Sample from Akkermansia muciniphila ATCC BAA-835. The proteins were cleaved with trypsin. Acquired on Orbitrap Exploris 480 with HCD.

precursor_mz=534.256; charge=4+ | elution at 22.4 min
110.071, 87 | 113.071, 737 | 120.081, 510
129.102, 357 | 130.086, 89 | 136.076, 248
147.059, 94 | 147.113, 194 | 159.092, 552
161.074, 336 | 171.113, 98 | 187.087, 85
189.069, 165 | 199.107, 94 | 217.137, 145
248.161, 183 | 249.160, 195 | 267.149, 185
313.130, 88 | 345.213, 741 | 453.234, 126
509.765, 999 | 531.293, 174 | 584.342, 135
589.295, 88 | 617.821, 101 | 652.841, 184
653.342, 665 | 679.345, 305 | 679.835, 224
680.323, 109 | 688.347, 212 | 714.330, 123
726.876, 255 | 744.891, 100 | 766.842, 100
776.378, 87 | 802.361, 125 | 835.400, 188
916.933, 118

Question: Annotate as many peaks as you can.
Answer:
* 147.113 = y1
* 248.161 = y2
* 345.213 = y3
* 531.293 = y4
* 776.378 = y6
* 835.400 = y14(2+)
* 916.933 = y15(2+)
* 189.069 = b2
* 766.842 = b13(2+)
* 802.361 = b14(2+)
* 129.102 = y1-H2O
* 130.086 = y1-NH3
* 161.074 = a2
* 171.113 = internal PT-CO
* 199.107 = internal PT
* 110.071 = immonium H
* 120.081 = immonium F
* 136.076 = immonium Y
* 159.092 = immonium W

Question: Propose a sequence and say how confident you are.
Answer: GMIYTAKHHDGFC[+71.0371]AWPTK (confidence 0.90)

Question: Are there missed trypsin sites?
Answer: It contains 1, located after K7.

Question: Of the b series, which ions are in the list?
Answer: b2, b13 and b14.

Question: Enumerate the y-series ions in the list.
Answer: y1, y2, y3, y4, y6, y14 and y15.